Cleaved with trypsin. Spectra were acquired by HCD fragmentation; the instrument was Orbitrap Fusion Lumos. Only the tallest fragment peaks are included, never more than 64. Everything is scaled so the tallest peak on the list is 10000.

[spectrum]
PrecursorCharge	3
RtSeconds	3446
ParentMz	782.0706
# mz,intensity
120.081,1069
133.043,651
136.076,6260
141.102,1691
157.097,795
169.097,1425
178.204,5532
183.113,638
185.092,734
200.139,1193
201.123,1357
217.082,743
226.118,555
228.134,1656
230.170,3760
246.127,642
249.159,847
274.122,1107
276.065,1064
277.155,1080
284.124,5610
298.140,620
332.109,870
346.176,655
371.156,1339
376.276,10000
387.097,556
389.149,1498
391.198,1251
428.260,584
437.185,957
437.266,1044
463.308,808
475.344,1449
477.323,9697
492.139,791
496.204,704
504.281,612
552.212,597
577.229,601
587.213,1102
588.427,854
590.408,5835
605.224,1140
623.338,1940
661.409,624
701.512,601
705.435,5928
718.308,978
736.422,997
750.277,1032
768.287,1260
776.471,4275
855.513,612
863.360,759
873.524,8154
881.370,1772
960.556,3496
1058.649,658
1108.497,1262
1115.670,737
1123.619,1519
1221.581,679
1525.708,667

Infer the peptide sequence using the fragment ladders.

Precursor m/z 782.0706 at 3+ works out to 2343.190 Da neutral mass.

y-ion series, C-terminus onward, starting at 19.018 (water plus a proton):
y1 376.276: +357.258 = K(+229.16)
y2 477.323: +101.047 = T
y3 590.408: +113.085 = L/I
y4 705.435: +115.027 = D
y5 776.471: +71.036 = A
y6 873.524: +97.053 = P
y7 960.556: +87.032 = S
y8 1123.619: +163.063 = Y
MH+ - last y ion: 1220.58 = residues not identified by this step

Reading from the N-terminal end, the b series starts at a proton (1.007):
b2 201.123: +200.116 = a gap that fits L/I + S, or T + V (order open)
b ion 605.224: +404.101 = residues not identified by this step
b ion 718.308: +113.084 = L/I
b ion 881.370: +163.062 = Y
b ion 1108.497: +227.127 = a gap that fits A + R, or L/I + N, or Q + V (order open)
b ion 1221.581: +113.084 = L/I

Putting the steps together: <gap 200.116><gap 404.101>LY<gap 227.127>LYSPADLTK[TMT6plex]. This is not a full sequence. L is written for L/I.

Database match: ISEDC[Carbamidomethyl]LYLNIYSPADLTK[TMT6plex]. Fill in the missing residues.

200.116: IS, 200.116 by calculation
404.101: EDC[Carbamidomethyl], 404.100 by calculation
227.127: LN, 227.127 by calculation
The whole peptide comes to 2343.187 Da, against 2343.190 measured.

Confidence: confident, 99%
Fragment annotation:
376.28	y1
477.32	y2
590.41	y3
705.44	y4
776.47	y5
873.52	y6
437.27	y6^2
960.56	y7
1123.62	y8
201.12	b2
605.22	b5
718.31	b6
881.37	b7
1108.50	b9
1221.58	b10
855.51	y6-18
428.26	y6-18^2
183.11	b2-18
587.21	b5-18
863.36	b7-18
577.23	a5
141.10	PA-28 internal
157.10	SP-28 internal
169.10	PA internal
185.09	SP internal
200.14	LN-28 internal
217.08	SE internal
228.13	LN internal
246.13	C[Carbamidomethyl]L-28 internal
249.16	LY-28 internal
274.12	C[Carbamidomethyl]L internal
276.07	DC[Carbamidomethyl] internal
277.16	LY internal
284.12	PAD internal
332.11	SED internal
371.16	SPAD internal
389.15	DC[Carbamidomethyl]L internal
391.20	YLN internal
437.19	C[Carbamidomethyl]LY internal
492.14	SEDC[Carbamidomethyl] internal
504.28	LYLN internal
552.21	DC[Carbamidomethyl]LY internal
133.04	immonium C(cam)
136.08	immonium Y
230.17	tag ion